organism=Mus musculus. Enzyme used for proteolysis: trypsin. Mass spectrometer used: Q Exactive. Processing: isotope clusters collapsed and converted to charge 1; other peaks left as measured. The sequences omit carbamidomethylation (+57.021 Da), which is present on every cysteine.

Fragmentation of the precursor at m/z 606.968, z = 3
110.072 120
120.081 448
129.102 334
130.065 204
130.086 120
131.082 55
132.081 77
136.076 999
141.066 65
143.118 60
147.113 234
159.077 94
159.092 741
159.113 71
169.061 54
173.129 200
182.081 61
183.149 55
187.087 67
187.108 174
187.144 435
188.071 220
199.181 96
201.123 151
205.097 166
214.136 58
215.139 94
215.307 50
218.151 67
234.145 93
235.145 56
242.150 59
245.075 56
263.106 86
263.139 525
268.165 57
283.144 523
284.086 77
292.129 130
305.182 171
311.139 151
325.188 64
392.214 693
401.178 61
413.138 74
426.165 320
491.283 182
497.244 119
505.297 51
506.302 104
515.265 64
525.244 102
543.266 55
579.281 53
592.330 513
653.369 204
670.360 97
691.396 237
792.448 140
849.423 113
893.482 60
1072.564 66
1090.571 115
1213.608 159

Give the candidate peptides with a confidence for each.
YFDVWGTGTTVTVSSAK (prob. 99%)

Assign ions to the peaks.
- 147.113: y1
- 218.151: y2
- 305.182: y3
- 392.214: y4
- 491.283: y5
- 592.330: y6
- 691.396: y7
- 792.448: y8
- 311.139: b2
- 426.165: b3
- 129.102: y1-H2O
- 130.086: y1-NH3
- 201.123: y2-NH3
- 1090.571: y12-H2O
- 283.144: a2
- 131.082: internal-GT-CO
- 141.066: internal-GT-H2O
- 159.077: internal-GT
- 159.113: internal-VS-CO
- 187.108: internal-VS
- 120.081: imm F
- 136.076: imm Y
- 159.092: imm W